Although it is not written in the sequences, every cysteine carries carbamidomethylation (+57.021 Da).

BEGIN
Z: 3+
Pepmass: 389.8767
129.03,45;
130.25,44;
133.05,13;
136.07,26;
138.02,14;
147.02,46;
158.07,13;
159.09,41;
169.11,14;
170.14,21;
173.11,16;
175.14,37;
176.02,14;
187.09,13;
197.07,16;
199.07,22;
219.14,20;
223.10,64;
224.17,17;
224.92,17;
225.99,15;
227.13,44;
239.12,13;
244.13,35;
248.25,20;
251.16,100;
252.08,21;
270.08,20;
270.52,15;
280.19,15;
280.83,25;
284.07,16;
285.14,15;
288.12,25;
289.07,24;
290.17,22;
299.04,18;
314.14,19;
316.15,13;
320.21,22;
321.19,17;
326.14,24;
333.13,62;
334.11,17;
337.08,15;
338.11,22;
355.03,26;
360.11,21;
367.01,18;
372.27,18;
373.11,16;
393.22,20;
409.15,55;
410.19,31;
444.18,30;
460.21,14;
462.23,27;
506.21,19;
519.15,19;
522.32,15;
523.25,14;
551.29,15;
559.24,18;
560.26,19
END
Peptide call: HLSAISPEWK - 0.99
Modifications: none
Calculated monoisotopic mass: 1166.6084 Da
Precursor mass error: -0.1 ppm
Backbone bonds with an ion: 8 of 9
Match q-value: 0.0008
Protein match: Phosphate-binding protein (Tery_3537, Q10YQ0)
Residues: 186-195
Protein's organism: Trichodesmium erythraeum
Order not shown by the fragments: H1-L2
Peak assignments: 129.03 [y1-H2O]; 147.02 [y1]; 159.09 [W immonium]; 223.10 [a2]; 251.16 [b2]; 316.15 [y2-NH3]; 333.13 [y2]; 338.11 [b3]; 409.15 [b4]; 444.18 [y3-H2O]; 462.23 [y3]; 522.32 [b5]; 559.24 [y4]

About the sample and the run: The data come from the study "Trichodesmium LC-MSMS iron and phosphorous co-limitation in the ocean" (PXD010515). The sample was obtained from Trichodesmium erythraeum IMS101. Recorded for this sample: strain: IMS101. The peptides result from digestion with trypsin. Instrument | Orbitrap Fusion. The fragment scans are low resolution (about ±0.5 m/z).